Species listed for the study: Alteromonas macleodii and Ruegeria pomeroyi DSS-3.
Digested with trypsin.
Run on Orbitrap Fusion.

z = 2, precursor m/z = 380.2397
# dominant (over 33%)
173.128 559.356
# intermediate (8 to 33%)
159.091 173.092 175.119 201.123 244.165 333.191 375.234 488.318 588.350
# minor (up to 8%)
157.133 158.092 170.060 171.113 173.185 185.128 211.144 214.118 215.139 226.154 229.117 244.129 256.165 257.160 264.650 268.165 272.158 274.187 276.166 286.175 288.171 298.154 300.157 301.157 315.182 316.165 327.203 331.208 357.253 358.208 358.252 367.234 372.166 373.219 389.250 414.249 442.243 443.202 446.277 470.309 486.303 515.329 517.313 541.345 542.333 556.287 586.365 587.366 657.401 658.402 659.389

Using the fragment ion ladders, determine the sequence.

With m/z 380.2397 and charge 2+, the precursor has a neutral mass of 758.465 Da.

y ions, from the C-terminus, starting at water plus a proton (19.018):
y1 175.119: +156.101 = R
y2 274.187: +99.068 = V
y3 375.234: +101.047 = T
y4 488.318: +113.084 = L/I
y5 559.356: +71.038 = A
From: last y ion; to: whole peptide (MH+); difference: 200.12 = a gap that fits L/I + S, or T + V (order open)

b fragments, read from the N-terminus, starting with one proton (1.007):
b2 201.123: +200.116 = a gap that fits L/I + S, or T + V (order open)
b3 272.158: +71.035 = A

That gives (200.116 Da)ALTVR; these steps do not settle the rest. L stands for leucine or isoleucine, which have the same mass.

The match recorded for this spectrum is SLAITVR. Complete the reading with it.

SL weighs 200.116, for the gap of 200.116.
Calculated mass 758.465 Da; observed 758.465 Da.

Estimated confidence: secure
Peak annotations:
175.119,y1 +R
274.187,y2 +V
375.234,y3 +T
488.318,y4 +I
559.356,y5 +A
201.123,b2 +SL
272.158,b3 +A
158.092,y1-NH3
257.160,y2-NH3
358.208,y3-NH3
470.309,y4-H2O
541.345,y5-H2O
542.333,y5-NH3
367.234,b4-H2O
173.128,a2
244.165,a3
157.133,internal LA-CO
185.128,internal LA
215.139,internal IT
268.165,internal AIT-H2O
286.175,internal AIT
Apparently also in the isolation window: TAAALWK, 2+, precursor 380.72. Ions: b2 173.092, b3 244.129, y2 333.191, y3 446.277, y4 517.313, y5 588.350, y6 659.389